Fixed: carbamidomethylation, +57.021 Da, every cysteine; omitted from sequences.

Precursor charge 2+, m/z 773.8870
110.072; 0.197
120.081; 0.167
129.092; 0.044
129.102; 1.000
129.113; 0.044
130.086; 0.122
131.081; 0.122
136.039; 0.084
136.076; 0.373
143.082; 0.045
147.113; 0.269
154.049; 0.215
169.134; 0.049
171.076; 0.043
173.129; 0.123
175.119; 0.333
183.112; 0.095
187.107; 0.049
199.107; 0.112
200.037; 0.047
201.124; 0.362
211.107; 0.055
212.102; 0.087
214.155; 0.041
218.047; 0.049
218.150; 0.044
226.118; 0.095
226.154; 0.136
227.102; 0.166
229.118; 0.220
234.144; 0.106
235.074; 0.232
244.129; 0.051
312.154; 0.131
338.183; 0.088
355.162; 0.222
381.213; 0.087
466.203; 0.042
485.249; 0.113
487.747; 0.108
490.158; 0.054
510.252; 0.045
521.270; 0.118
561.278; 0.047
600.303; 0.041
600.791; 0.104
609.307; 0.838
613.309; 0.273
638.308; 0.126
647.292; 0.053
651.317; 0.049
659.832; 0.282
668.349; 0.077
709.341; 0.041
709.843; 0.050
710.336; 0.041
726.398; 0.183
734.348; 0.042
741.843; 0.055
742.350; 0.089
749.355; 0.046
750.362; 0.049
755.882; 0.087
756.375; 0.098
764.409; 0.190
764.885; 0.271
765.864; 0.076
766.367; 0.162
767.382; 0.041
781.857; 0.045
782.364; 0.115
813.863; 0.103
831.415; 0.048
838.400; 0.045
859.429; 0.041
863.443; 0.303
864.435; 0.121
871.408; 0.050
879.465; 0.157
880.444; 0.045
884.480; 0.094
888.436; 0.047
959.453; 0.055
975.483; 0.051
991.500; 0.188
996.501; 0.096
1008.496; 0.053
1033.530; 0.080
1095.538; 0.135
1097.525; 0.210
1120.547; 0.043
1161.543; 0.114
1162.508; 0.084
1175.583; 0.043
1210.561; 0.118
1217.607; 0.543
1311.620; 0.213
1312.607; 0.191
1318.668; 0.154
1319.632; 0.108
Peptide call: EVTPEQHIQFYR
Confidence: confident
Monoisotopic mass: 1545.7576 Da
Error: +1.2 ppm
Cleavages seen: 10 of 11
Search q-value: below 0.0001
Protein: Heat shock protein 75 kDa, mitochondrial (A0A7M7Q761)
Residues: 310-321
Neutral mass: 1545.759 Da
Order not shown by the fragments: E1-V2
Identified fragments: 175.12 y1 | 338.18 y2 | 485.25 y3 | 613.31 y4 | 726.40 y5 | 863.44 y6 | 991.50 y7 | 1120.55 y8 | 1217.61 y9 | 609.31 y9^2+ | 1318.67 y10 | 659.83 y10^2+ | 229.12 b2 | 487.75 y7-NH3^2+ | 600.30 y9-H2O^2+ | 600.79 y9-NH3^2+ | 651.32 y10-NH3^2+ | 211.11 b2-H2O | 312.15 b3-H2O | 201.12 a2 | 764.89 parent-H2O^2+ | 199.11 TP internal | 227.10 PE internal | 355.16 PEQ internal | 110.07 Imm-H | 120.08 Imm-F | 129.11 Imm-R | 136.08 Imm-Y
Apparently also in the isolation window: SM(ox)TDSELQQEFSK (2+, m/z 773.34): 147.11 y1 | 234.14 y2 | 235.07 b2 | 381.21 y3 | 510.25 y4 | 1008.50 y8 | 1095.54 y9 | 1210.56 y10

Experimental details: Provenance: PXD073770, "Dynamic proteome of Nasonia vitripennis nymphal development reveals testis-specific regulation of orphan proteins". Organism of origin: Nasonia vitripennis. Enzymatic digestion was performed using trypsin. The measurements were made on Q Exactive HF.